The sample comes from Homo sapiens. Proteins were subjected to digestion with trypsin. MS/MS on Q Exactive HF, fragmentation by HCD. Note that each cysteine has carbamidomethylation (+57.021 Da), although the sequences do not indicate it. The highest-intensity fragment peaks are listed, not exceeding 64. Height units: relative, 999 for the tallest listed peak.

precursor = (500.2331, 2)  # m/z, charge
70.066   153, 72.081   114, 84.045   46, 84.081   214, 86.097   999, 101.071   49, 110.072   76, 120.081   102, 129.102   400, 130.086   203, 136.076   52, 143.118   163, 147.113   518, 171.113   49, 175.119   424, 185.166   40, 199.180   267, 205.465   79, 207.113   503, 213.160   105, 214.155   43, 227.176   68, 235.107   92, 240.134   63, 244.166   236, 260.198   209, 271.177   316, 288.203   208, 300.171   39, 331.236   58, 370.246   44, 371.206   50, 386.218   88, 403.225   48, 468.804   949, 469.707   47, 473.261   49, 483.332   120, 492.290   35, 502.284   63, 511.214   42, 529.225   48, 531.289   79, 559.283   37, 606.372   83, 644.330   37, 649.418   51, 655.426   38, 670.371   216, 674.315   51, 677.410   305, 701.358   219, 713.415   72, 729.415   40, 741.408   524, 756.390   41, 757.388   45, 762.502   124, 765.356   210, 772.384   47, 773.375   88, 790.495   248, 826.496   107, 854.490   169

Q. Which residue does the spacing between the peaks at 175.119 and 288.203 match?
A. The residue mass of leucine or isoleucine (L/I) is 113.084, which matches the gap of 113.084.

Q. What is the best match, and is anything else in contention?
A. SFSM[+15.9949]QDLR
Probability correct: 99%

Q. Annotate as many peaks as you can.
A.
175.119	y1
288.203	y2
531.289	y4
765.356	y6
235.107	b2
271.177	y2-17
701.358	y6-64
207.113	a2
84.045	Imm-Q-17
86.097	Imm-L/I
101.071	Imm-Q
120.081	Imm-F

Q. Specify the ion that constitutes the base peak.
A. m/z: 86.097 | Ion: Imm-L/I | Description: the immonium ion of leucine or isoleucine